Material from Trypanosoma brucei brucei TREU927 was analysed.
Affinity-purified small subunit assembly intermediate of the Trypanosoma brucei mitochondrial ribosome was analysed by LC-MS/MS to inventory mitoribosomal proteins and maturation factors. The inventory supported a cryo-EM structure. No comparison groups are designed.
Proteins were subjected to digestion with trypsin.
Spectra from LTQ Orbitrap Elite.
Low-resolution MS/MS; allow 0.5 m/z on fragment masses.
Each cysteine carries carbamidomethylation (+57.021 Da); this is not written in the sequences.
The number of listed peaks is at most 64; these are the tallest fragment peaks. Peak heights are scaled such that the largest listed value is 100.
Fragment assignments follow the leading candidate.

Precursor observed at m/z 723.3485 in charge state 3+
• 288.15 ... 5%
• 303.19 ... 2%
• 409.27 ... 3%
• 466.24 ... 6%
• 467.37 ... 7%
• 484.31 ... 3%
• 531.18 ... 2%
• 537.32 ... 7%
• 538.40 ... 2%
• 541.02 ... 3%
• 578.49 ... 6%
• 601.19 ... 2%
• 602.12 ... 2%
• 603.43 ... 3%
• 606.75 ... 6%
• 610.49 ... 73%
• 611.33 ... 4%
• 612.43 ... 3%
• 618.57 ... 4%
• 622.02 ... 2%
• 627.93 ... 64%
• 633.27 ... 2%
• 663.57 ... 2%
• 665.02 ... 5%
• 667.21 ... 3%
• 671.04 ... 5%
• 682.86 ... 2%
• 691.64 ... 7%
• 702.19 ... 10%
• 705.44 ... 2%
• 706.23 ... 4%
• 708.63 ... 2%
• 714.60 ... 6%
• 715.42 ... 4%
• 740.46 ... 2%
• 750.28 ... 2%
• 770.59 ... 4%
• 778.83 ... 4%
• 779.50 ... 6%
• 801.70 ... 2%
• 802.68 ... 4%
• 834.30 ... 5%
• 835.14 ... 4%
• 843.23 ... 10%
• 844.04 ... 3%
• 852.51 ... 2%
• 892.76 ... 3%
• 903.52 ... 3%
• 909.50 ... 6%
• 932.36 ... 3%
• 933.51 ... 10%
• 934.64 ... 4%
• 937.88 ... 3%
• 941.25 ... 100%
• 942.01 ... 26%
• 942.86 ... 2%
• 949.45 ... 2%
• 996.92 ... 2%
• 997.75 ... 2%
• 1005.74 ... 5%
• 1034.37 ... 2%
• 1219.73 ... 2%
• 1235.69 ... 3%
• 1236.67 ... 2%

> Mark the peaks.
* 288.15 = b3
* 409.27 = y3
* 484.31 = b5
* 537.32 = y5
* 538.40 = y5 iso1
* 541.02 = y9++
* 627.93 = y16+++
* 740.46 = b7
* 843.23 = y14++ or b15-H2O++
* 903.52 = b8
* 933.51 = y8
* 934.64 = y8 iso1
* 941.25 = y16++
* 1005.74 = y17++
* 1235.69 = b11
* 1236.67 = b11 iso1

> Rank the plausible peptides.
TGEPVQQYGQM[+15.9949]PIWAGPHR (prob. 99%)

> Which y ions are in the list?
y3, y5, y8, y9, y16 and y17.

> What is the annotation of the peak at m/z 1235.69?
You are looking at b11 at m/z 1235.69, which corresponds to the first 11 residues (TGEPVQQYGQM), charge 1+.